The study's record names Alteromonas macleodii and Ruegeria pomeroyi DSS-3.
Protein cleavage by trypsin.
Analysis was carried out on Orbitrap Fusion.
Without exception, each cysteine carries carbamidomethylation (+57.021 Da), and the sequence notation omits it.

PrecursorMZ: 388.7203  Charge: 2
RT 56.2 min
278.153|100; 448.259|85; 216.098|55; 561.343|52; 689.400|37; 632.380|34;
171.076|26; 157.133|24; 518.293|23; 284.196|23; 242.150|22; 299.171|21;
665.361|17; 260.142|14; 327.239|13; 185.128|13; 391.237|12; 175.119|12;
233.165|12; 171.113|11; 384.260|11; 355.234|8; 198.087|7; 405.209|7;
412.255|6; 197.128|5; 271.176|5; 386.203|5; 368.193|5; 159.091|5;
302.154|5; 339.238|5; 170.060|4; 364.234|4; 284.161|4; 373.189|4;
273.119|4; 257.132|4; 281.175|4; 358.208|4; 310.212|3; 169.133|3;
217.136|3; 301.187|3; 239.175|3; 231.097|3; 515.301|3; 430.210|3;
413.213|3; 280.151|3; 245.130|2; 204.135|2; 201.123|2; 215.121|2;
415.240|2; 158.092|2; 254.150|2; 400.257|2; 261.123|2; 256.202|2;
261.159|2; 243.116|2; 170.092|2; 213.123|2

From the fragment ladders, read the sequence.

The precursor at m/z 388.7203 with charge 2+ has a neutral mass of 775.426 Da.

We read the y series from the C-terminus, starting from water plus a proton (19.018):
y2 278.153: +259.135 = a gap that could be K + M
y3 391.237: +113.084 = L/I
y4 448.259: +57.022 = G
y5 561.343: +113.084 = L/I
y6 632.380: +71.037 = A
y7 689.400: +57.020 = G
Step from the final y ion to the whole peptide (MH+): 87.03 = S

Here is the b series, read from the N-terminus and starting from a proton (1.007):
b? 216.098: +215.091 = a gap that could be N + T, or Q + S
b? 386.203: +170.105 = a gap that could be A + V, or G + L/I
Taking water and the last b ion from MH+ leaves 372.22 = unidentified residues

Result: SGALGL[259.135], incomplete where a mass is shown. Mass does not tell L from I, so L stands for either.

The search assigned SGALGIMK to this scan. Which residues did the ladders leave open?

- MK: calculated 259.135, observed 259.135
Whole peptide: calculated 775.426 Da, measured 775.426.

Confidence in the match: 99%
Peak assignments: 278.153 -> y(2)+; 391.237 -> y(3)+; 448.259 -> y(4)+; 561.343 -> y(5)+; 281.175 -> y(5)++; 632.380 -> y(6)+; 689.400 -> y(7)+; 216.098 -> b(3)+; 386.203 -> b(5)+; 260.142 -> y(2)-H2O+; 198.087 -> b(3)-H2O+; 368.193 -> b(5)-H2O+; 358.208 -> a(5)+; 157.133 -> int. AL-CO; 171.113 -> int. LG; 185.128 -> int. AL; 217.136 -> int. IM-CO; 242.150 -> int. GAL; 245.130 -> int. IM; 284.196 -> int. LGI; 299.171 -> int. GALG; 302.154 -> int. GIM; 355.234 -> int. ALGI; 415.240 -> int. LGIM